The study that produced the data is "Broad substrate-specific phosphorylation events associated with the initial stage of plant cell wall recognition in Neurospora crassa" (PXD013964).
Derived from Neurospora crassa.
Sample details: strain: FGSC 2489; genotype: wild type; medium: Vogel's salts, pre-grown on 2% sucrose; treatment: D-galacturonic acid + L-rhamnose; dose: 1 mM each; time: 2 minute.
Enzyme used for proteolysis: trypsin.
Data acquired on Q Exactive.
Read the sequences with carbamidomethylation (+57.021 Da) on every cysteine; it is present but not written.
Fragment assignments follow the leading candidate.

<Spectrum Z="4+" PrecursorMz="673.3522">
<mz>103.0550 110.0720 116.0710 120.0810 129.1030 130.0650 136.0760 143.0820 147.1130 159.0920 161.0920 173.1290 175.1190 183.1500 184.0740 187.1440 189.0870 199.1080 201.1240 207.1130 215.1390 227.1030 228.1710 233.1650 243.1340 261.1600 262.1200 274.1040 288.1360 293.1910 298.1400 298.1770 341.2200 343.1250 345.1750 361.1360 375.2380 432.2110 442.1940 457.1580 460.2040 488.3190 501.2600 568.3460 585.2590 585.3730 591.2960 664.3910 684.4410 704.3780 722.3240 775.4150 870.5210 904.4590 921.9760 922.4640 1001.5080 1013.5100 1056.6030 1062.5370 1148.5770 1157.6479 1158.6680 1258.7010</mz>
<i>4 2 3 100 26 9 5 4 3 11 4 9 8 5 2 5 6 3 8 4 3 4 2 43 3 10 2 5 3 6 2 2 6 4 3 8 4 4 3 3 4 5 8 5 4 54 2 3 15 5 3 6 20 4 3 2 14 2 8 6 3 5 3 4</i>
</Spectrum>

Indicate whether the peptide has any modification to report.
Nope.

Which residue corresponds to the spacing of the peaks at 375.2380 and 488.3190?
It works out to 113.0810, which fits leucine or isoleucine (L/I) (residue mass 113.0841).

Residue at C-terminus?
Arginine, i.e. R.

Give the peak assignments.
175.12 [y1] | 375.24 [y3] | 488.32 [y4] | 585.37 [y5] | 293.19 [y5^2] | 684.44 [y6] | 870.52 [y7] | 1056.60 [y8] | 1157.65 [y9] | 1258.70 [y10] | 921.98 [y15^2] | 261.16 [b2] | 568.35 [y5-NH3] | 233.17 [a2] | 161.09 [ST-CO internal] | 173.13 [LS-CO internal] | 189.09 [ST internal] | 199.11 [PE-CO internal] | 201.12 [LS internal] | 227.10 [PE internal] | 228.17 [VK internal] | 274.10 [TGD internal] | 288.14 [TW internal] | 298.18 [PLS internal] | 345.18 [DKT internal] | 361.14 [STGD internal] | 457.16 [PEDD internal] | 460.20 [DDKT internal] | 120.08 [immonium F] | 159.09 [immonium W]

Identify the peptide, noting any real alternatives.
FLSTGDVKPEDDKTTWWVPLSLR (confidence 99%)